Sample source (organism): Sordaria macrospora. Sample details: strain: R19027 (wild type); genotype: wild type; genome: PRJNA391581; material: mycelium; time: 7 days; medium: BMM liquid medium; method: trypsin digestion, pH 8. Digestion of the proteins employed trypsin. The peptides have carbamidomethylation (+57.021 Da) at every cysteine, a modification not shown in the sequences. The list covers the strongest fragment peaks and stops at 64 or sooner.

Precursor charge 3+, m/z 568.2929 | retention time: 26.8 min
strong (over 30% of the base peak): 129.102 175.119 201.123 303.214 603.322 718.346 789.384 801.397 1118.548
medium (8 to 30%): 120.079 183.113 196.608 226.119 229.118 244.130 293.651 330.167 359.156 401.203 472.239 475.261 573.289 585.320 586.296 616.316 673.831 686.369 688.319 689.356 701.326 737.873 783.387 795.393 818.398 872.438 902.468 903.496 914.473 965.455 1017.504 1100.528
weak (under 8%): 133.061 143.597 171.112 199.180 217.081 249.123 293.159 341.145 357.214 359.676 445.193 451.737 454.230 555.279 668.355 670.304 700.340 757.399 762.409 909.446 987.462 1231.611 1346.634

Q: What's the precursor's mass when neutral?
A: Neutral mass = 3 × (m/z − 1.00728) = 1701.857 Da.

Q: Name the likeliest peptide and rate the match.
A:
1. IDKDITDLADQGDKR [99%]

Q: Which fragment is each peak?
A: 303.214 y2, 789.384 y7, 718.346 y6, 603.322 y5, 801.397 b7, 1118.548 y10, 201.123 a2, 175.119 y1, 229.118 b2, 475.261 y4, 673.831 y12++, 472.239 b4, 1017.504 y9, 902.468 y8, 795.393 y14++, 585.320 b5, 244.130 internal-DK, 914.473 b8, 586.296 y5-NH3, 330.167 internal-DIT, 686.369 b6, 783.387 b7-H2O, 737.873 y13++, 293.651 y5-NH3++, 359.156 internal-DKD, 701.326 y6-NH3, 616.316 y11++, 401.203 b7++, 445.193 internal-DITD, 357.214 b3, 451.737 y8++, 454.230 b4-H2O, 359.676 y6++, 293.159 y5-H2O++, 1346.634 y12, 668.355 b6-H2O, 1231.611 y11, 217.081 internal-TD, 143.597 y2-NH3++, 700.340 y6-H2O

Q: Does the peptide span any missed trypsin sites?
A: 2, C-terminal to K3 and K14.

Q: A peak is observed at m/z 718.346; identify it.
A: At m/z 718.346: y6, corresponding to the last 6 residues (DQGDKR), charge 1+.